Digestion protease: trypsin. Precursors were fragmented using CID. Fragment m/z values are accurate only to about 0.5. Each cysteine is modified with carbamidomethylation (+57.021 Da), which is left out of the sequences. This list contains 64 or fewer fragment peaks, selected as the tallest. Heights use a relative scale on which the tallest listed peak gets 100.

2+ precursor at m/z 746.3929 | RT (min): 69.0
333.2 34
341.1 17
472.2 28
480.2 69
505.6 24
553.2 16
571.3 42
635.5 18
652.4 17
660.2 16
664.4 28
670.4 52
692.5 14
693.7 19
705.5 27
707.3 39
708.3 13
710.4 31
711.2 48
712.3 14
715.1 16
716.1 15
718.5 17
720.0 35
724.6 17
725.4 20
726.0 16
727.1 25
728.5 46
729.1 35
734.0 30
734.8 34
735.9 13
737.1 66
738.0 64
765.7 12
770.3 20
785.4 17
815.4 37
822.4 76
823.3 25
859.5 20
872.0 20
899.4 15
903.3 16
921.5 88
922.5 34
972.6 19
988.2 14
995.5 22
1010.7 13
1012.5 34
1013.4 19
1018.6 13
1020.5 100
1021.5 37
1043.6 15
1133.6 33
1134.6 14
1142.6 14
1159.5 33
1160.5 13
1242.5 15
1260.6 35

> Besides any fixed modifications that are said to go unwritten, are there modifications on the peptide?
No modification to report.

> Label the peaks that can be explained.
333.2: y_3 +TGR
480.2: y_4 +F
707.3: y_6 +NL
822.4: y_7 +D
921.5: y_8 +V
1020.5: y_9 +V
1133.6: y_10 +I
472.2: b_5
571.3: b_6 +V
670.4: b_7 +V
785.4: b_8 +D
899.4: b_9 +N
1012.5: b_10 +L
1159.5: b_11 +F
1260.6: b_12 +T
341.1: b_4-H2O
553.2: b_6-H2O
652.4: b_7-H2O
995.5: b_10-NH3
1142.6: b_11-NH3
1242.5: b_12-H2O
737.1: prec-H2O++
708.3: y_6 isotope
823.3: y_7 isotope
922.5: y_8 isotope
1013.4: b_10 isotope
1021.5: y_9 isotope
1134.6: y_10 isotope
1160.5: b_11 isotope

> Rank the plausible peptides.
  GDSVIVVDNLFTGR (0.99)

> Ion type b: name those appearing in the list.
b5, b6, b7, b8, b9, b10, b11 and b12.